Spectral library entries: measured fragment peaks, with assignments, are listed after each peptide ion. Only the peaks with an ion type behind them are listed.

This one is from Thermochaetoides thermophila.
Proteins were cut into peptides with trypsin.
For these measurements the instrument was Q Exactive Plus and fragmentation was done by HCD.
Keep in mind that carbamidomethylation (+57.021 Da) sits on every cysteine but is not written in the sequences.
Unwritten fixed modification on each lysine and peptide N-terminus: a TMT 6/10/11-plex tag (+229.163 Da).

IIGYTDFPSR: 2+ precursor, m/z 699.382
(120.080, 54) [immonium F]
(136.075, 97) [immonium Y]
(175.119, 20) [y1]
(230.170, 100) [cleaved tag]
(315.259, 17) [a1]
(342.176, 16) [y3-NH3]
(343.253, 27) [b1]
(456.338, 11) [b2]
(506.271, 80) [y4]
(892.496, 59) [b6]
(942.431, 15) [y8]
(1055.512, 25) [y9]
ID confidence: 0.99

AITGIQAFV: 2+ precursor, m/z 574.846
(101.071, 3) [immonium Q]
(120.080, 58) [immonium F]
(172.108, 2) [int QA-CO]
(191.118, 9) [int AF-CO]
(200.102, 3) [int QA]
(219.112, 6) [int AF]
(230.170, 8) [cleaved tag]
(265.154, 18) [y2]
(301.206, 5) [b1]
(414.290, 10) [b2]
(497.327, 6) [b3-H2O]
(515.338, 11) [b3]
(554.349, 3) [b4-H2O]
(572.359, 100) [b4]
(657.448, 14) [a5]
(685.443, 75) [b5]
(785.507, 5) [a6]
(813.502, 48) [b6]
(856.543, 4) [a7]
(884.539, 37) [b7]
ID confidence: 0.99

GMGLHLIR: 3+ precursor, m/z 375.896
(104.053, 3) [immonium M]
(110.071, 100) [immonium H]
(112.087, 4) [immonium R-NH3]
(158.092, 7) [y1-NH3]
(175.119, 43) [y1]
(199.180, 12) [int LI-CO]
(223.155, 12) [int LH-CO]
(227.175, 5) [int LI]
(230.170, 7) [cleaved tag]
(251.150, 13) [int LH]
(259.196, 2) [a1]
(269.676, 24) [y4^2+]
(271.176, 9) [y2-NH3]
(287.191, 11) [b1]
(288.202, 25) [y2]
(308.171, 2) [int GLH]
(363.201, 3) [b5^2+]
(364.233, 4) [int LHL]
(384.259, 4) [y3-NH3]
(390.236, 13) [a2]
(401.286, 64) [y3]
(418.231, 27) [b2]
(421.255, 2) [int GLHL]
(447.258, 16) [a3]
(475.252, 97) [b3]
(521.318, 4) [y4-NH3]
(538.345, 25) [y4]
(560.342, 48) [a4]
(588.337, 39) [b4]
(651.426, 2) [y5]
(708.451, 6) [y6]
(725.398, 2) [b5]
ID confidence: 0.99